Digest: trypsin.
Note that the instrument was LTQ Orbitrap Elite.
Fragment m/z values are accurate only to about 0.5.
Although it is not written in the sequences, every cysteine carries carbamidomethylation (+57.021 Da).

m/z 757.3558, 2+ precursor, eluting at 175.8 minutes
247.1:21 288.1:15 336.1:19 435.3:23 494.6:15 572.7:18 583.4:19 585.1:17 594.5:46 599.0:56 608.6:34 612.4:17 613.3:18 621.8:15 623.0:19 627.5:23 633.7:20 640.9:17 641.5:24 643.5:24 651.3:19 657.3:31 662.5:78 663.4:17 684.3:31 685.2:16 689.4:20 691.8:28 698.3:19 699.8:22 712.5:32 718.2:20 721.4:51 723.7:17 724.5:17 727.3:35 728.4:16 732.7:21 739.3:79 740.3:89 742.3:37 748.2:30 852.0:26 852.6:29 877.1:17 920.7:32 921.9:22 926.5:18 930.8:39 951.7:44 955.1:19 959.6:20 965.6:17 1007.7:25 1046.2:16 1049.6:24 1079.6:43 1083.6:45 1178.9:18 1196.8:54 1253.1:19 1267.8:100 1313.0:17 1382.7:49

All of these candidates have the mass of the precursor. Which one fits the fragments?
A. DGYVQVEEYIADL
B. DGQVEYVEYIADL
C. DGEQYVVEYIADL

Best fit: A

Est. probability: 99%
Fragment matches: b3 (336.1), b4 (435.3), y5 (594.5), b6 (662.5), b6 13C (663.4), y7 (852.6), b8 (920.7), b8 13C (921.9), y8 (951.7), y9 (1079.6), b9 (1083.6), b10 (1196.8), b11 (1267.8), b12 (1382.7)